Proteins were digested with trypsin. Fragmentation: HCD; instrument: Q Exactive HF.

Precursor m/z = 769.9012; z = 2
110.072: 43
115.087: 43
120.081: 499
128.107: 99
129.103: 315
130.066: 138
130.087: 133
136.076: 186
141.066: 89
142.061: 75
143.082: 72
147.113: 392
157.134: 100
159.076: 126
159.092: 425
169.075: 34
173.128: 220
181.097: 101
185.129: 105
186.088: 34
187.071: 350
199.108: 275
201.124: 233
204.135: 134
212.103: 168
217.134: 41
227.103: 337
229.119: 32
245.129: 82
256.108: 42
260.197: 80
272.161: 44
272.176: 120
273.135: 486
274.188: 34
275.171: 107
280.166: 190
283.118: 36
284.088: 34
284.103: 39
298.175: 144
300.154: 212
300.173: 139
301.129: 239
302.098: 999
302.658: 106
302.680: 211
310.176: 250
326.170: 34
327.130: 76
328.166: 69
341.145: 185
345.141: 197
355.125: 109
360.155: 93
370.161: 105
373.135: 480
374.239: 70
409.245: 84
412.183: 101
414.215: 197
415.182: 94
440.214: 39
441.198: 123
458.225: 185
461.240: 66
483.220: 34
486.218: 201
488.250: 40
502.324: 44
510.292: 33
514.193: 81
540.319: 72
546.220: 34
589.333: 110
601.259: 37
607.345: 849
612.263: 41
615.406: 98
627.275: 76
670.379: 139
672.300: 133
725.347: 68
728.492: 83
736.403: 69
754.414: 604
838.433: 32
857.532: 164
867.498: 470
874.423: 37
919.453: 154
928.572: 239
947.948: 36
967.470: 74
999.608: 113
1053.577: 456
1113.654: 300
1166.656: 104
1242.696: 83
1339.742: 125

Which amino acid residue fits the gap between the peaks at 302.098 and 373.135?
Observed difference: 71.037. Matching residue: alanine (A). Residue mass: 71.037.

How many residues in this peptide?
It has 13 residues.

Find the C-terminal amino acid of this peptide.
Lysine, written K.

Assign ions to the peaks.
y_1 +K 147.113 | y_2 +Y 310.176 | y_3 +V 409.245 | y_4 +T 510.292 | y_5 +P 607.345 | y_6 +F 754.414 | y_7 +L 867.498 | y_8 +W 1053.577 | y_9 +L 1166.656 | b_2 +AD 187.071 | b_3 +D 302.098 | b_4 +A 373.135 | b_5 +L 486.218 | b_6 +W 672.300 | y_1-H2O 129.103 | y_1-NH3 130.087 | y_5-H2O 589.333 | y_6-H2O 736.403 | b_3-H2O 284.088 | b_4-H2O 355.125 | a_2 159.076 | a_4 345.141 | a_5 458.225 | internal-AL-CO 157.134 | internal-TV-CO 173.128 | internal-PT-H2O 181.097 | internal-AL 185.129 | internal-PT 199.108 | internal-TV 201.124 | internal-FP-CO 217.134 | internal-FP 245.129 | internal-LW-CO 272.176 | internal-PTV-H2O 280.166 | internal-PTV 298.175 | internal-DAL 300.154 | internal-LW 300.173 | internal-DDAL 415.182 | internal-PTVY 461.240 | immonium F 120.081 | immonium Y 136.076 | immonium W 159.092

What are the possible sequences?
  ADDALWLFPTVYK | high

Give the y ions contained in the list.
y1, y2, y3, y4, y5, y6, y7, y8 and y9.

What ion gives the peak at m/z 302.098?
mz=302.098; ion=b_3; description=the first 3 residues (ADD), charge 1+

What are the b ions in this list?
b2, b3, b4, b5 and b6.

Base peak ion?
m/z 302.098 is labelled b_3, which refers to the first 3 residues (ADD), charge 1+.